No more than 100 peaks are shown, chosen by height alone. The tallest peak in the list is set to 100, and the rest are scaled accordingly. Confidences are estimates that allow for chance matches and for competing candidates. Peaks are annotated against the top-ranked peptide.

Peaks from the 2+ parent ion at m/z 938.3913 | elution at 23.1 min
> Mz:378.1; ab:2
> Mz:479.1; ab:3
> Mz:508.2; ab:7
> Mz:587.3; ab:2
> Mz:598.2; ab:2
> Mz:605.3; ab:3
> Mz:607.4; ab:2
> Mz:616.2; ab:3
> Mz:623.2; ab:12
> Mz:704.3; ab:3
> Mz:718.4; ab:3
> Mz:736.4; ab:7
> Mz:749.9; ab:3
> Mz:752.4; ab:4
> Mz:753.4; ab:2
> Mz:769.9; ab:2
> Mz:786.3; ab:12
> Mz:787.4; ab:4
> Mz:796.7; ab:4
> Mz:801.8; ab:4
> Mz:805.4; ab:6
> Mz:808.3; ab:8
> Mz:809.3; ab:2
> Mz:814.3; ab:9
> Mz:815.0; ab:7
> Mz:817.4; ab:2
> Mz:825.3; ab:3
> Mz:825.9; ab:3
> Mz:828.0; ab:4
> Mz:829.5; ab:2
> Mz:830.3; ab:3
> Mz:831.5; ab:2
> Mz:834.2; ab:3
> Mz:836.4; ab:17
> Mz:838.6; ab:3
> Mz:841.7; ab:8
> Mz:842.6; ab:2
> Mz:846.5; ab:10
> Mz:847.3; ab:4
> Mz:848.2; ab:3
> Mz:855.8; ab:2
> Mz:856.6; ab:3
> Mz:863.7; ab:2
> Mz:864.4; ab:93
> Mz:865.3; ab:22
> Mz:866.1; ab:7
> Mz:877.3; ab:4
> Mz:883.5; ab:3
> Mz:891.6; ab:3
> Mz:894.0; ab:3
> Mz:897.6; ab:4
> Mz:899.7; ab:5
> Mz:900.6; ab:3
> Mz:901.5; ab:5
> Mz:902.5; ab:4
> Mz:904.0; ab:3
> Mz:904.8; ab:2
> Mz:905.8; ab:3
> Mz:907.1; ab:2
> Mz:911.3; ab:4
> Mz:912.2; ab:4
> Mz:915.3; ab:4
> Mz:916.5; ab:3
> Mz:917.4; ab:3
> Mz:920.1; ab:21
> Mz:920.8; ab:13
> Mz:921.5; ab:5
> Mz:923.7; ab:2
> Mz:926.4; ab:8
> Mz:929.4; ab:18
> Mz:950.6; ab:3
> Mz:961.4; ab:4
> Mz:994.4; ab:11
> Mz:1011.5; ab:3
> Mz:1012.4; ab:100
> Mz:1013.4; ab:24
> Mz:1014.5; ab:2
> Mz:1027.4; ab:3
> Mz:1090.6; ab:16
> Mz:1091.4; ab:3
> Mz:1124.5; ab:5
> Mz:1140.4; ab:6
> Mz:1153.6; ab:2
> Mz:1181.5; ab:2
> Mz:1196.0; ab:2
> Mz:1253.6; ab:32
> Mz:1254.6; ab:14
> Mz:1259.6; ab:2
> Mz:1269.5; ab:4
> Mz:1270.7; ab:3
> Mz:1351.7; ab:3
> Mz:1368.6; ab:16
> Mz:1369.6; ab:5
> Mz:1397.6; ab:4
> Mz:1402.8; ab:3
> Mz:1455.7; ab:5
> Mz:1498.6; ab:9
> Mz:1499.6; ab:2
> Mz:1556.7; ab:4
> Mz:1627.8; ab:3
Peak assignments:
1012.4: y9
864.4: b7
1253.6: b10
1013.4: y9 isotope
865.3: b7 isotope
929.4: parent-H2O++
836.4: a7
1090.6: b9
1368.6: b11
1254.6: b10 isotope
623.2: y6
786.3: y7
994.4: y9-H2O
846.5: b7-H2O
814.3: y14++
1498.6: y13
736.4: b6
508.2: y5
1140.4: y10
1455.7: b12
1369.6: b11 isotope
961.4: b8
1397.6: y12
915.3: y8
1269.5: y11
1556.7: b13
787.4: y7 isotope
1091.4: b9 isotope
718.4: b6-H2O
605.3: y6-H2O
916.5: y8 isotope
1270.7: y11 isotope
1499.6: y13 isotope
378.1: b3
607.4: b5
Ranking: {"TFETKEQPEYDSTDGE": 0.99}
Modifications: none
Monoisotopic mass: 1874.7694 Da
Precursor mass error: -0.7 ppm
Bond coverage: 12 of 15
Source protein: Isthmin-1 (Ism1, A2ATD1)
Residues: 195-210
Organism: Mus musculus
Observed mass: 1874.768 Da
Termini: one end was not made by the enzyme

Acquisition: Taxon: Mus musculus. Recorded for this sample: material: purified recombinant protein (ISM1-His); genotype: recombinant His-tagged Ism1; method: LC-MS, 6220 time-of-flight. The protein sample was treated with trypsin for digestion. Fragmented by CID. Low-resolution MS/MS; allow 0.5 m/z on fragment masses.